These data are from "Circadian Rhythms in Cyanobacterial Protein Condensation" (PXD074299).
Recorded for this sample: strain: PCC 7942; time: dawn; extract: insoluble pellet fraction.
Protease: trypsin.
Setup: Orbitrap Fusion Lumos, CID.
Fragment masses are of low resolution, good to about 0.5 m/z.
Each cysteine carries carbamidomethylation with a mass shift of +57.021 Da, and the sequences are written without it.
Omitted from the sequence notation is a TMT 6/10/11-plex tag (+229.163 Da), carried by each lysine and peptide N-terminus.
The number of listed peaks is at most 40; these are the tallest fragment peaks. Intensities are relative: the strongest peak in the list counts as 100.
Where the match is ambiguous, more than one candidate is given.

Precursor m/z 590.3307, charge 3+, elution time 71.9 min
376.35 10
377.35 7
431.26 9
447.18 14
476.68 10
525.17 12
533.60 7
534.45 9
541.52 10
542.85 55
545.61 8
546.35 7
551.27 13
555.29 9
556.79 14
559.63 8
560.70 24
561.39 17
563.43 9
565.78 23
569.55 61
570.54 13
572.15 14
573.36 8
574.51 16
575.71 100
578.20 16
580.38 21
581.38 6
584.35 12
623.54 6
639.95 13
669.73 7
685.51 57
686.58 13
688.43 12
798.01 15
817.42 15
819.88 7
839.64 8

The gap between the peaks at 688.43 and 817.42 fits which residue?
The residue mass of glutamate (E) is 129.04, which matches the gap of 128.99.

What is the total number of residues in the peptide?
The peptide has 14 residues.

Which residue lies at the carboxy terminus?
R, that is, arginine.

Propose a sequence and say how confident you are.
1) LTGALPGLEQEQQR: 99%

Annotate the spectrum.
685.51 is b_5 | 542.85 is y_9²⁺ | 798.01 is b_13²⁺ | 817.42 is y_6 | 686.58 is b_5+i | 688.43 is y_5 | 541.52 is b_9²⁺ | 431.26 is y_3 | 839.64 is b_7

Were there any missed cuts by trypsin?
No missed cleavages.